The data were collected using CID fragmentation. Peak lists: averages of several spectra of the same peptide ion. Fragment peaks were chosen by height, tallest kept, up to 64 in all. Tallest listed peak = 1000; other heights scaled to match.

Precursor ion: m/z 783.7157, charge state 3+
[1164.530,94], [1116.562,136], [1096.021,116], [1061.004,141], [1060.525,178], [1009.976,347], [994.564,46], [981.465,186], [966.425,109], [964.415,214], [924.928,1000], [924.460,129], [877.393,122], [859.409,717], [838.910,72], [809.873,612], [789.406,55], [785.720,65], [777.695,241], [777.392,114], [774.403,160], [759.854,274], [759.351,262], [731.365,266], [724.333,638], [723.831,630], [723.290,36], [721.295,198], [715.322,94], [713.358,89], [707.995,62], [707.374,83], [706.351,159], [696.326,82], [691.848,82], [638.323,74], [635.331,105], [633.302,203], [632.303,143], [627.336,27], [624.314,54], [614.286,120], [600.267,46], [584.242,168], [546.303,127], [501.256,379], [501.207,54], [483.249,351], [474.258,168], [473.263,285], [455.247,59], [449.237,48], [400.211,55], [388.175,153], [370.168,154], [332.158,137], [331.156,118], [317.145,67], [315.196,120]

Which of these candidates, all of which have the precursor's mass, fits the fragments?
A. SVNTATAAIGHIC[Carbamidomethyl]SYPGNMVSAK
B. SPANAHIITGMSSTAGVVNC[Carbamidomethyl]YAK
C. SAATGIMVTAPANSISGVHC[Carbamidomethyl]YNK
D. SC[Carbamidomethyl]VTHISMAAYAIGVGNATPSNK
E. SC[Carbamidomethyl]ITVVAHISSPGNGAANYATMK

Final answer: C, SAATGIMVTAPANSISGVHC[Carbamidomethyl]YNK. For the b and y ions, the match counts are 1 for A, 2 for B, 18 for C, 3 for D and 2 for E.

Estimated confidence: 0.99
Explained peaks: 924.928 y17++, 859.409 y16++, 724.333 y13++ isotope, 723.831 y13++, 809.873 y15++, 501.256 b6+, 483.249 b6-H2O+, 1009.976 y19++, 473.263 a6+, 759.854 y14++ isotope, 731.365 b8+, 759.351 y14++, 777.695 parent-H2O+++, 964.415 y8+, 721.295 y5+, 981.465 y18++, 584.242 y4+, 370.168 b5-H2O+, 388.175 b5+, 632.303 b7+, 332.158 MVT internal, 877.393 y7+, 614.286 b7-H2O+, 331.156 b4+, 1096.021 y21++, 1164.530 y10+, 715.322 y13-NH3++, 713.358 b8-H2O+